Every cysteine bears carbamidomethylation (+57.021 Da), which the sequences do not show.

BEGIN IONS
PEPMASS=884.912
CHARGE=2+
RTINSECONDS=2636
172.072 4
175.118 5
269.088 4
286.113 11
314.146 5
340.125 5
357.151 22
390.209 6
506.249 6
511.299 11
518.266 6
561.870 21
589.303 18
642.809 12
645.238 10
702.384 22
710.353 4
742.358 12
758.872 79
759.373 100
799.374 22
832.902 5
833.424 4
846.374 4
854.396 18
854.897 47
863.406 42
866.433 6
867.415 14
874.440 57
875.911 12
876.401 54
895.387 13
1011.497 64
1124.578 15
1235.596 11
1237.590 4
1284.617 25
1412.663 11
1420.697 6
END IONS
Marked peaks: y1 +R at 175.118, y3 +SQ at 390.209, y4 +Q at 518.266, y5 +A at 589.303, y6 +I at 702.384, y8 +GD at 874.440, y9 +H at 1011.497, y9++ at 506.249, y10 +L at 1124.578, y11 +C at 1284.617, y11++ at 642.809, y12 +Q at 1412.663, y13++ +A at 742.358, y14++ +N at 799.374, b1 +[Carbamyl]-Q at 172.072, b2 +N at 286.113, b3 +A at 357.151, b5 +QC at 645.238, b7 +LH at 895.387, b2-NH3 at 269.088, b3-NH3 at 340.125, precursor-H2O++ at 875.911, precursor-NH3++ at 876.401, int. NAQ at 314.146
Possible identities:
1. [Carbamyl]-QNAQCLHGDIAQSQR (prob. 99%)
Mods: carbamylation on the N-terminus; Calculated mass: 1767.8071 Da; Residues the ladder does not order: G8-D9, S13-Q14

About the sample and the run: Sample species: Homo sapiens. Sample details: strain: NB4; material: cells; medium: RPMI-1640; method: label-free nanoLC-MS/MS, Q Exactive, Top10 HCD. Peptides were generated by digestion with trypsin. The spectra were recorded with HCD fragmentation.